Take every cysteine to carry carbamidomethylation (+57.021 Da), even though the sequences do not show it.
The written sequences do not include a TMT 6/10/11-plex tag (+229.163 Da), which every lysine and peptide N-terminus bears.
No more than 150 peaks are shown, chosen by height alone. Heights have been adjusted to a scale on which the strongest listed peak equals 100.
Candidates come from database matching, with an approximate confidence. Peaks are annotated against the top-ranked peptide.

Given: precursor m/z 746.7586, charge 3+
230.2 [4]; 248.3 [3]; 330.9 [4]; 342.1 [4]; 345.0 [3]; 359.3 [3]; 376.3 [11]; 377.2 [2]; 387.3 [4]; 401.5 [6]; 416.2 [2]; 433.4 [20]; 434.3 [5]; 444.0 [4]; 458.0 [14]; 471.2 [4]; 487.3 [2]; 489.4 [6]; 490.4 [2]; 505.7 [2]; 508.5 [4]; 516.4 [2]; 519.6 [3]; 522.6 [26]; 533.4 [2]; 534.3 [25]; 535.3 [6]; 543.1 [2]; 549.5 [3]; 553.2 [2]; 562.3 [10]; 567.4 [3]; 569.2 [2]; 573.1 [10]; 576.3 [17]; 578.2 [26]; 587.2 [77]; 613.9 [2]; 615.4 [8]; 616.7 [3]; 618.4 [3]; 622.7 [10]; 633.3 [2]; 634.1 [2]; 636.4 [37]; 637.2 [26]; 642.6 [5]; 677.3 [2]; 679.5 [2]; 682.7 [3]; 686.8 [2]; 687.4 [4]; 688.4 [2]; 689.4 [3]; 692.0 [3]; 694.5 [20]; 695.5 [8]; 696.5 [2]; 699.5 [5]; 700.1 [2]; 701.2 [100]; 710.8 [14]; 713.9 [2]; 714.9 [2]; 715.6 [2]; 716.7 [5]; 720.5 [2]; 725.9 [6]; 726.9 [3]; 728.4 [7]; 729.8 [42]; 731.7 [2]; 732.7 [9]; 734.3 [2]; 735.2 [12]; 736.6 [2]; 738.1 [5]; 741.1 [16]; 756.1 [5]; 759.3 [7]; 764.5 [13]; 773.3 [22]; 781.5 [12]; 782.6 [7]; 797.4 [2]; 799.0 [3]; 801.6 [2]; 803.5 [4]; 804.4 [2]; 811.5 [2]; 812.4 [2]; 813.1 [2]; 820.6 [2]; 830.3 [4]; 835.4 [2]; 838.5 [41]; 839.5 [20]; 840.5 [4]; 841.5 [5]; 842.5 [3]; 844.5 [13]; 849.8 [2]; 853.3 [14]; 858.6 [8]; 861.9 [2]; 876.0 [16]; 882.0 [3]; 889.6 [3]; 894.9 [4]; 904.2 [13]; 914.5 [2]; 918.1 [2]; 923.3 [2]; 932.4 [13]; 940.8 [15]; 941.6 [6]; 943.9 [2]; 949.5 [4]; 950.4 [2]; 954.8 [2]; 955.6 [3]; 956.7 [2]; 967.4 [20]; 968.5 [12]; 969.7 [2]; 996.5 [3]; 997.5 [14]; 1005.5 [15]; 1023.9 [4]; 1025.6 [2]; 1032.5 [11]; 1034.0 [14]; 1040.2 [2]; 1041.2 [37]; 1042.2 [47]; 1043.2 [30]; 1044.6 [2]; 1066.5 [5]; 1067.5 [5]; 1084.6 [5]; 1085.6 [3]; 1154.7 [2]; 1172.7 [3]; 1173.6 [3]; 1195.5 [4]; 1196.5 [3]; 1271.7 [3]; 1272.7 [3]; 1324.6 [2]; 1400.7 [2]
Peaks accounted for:
376.3: y1 +K
433.4: y2 +G
534.3: y3 +T
694.5: y4 +C
781.5: y5 +S
838.5: y6 +G
967.4: y7 +E
1066.5: y8 +V
1195.5: y9 +E
1324.6: y10 +E
801.6: b3 +TKL
458.0: b4++ +L
522.6: b5++ +E
1172.7: b6 +E
587.2: b6++
636.4: b7++ +V
701.2: b8++ +E
729.8: b9++ +G
773.3: b10++ +S
853.3: b11++ +C
932.4: b13++ +TG
710.8: y11-NH3++ or y11-H2O++
741.1: precursor-H2O+++
377.2: y1 isotope
434.3: y2 isotope
535.3: y3 isotope
695.5: y4 isotope
782.6: y5 isotope
839.5: y6 isotope
968.5: y7 isotope
1173.6: b6 isotope
1196.5: y9 isotope
Candidates, best first:
#1 TKLLEEVEGSCTGK (confidence 0.99)
Formula: C88[13C]12H171N20[15N]3O31S
Theoretical neutral mass: 2237.2546 Da
Mass error: -0.3 ppm
Share of listed intensity explained: 48%
Cleavages seen: 11 of 13
Protein: DNA-directed RNA polymerase II subunit RPB7 (RPB7, P34087)
Species: Saccharomyces cerevisiae
Neutral mass: 2237.254 Da
Residues whose order the peaks leave open: T1-L3

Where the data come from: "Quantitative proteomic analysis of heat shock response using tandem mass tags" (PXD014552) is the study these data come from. The biological source of the sample is Saccharomyces cerevisiae. Sample conditions: run type: fraction series; method: TMT 2-plex, multinotch SPS-MS3, Orbitrap Fusion; fraction: super-fraction 6. Fragment tolerance: 0.5 m/z.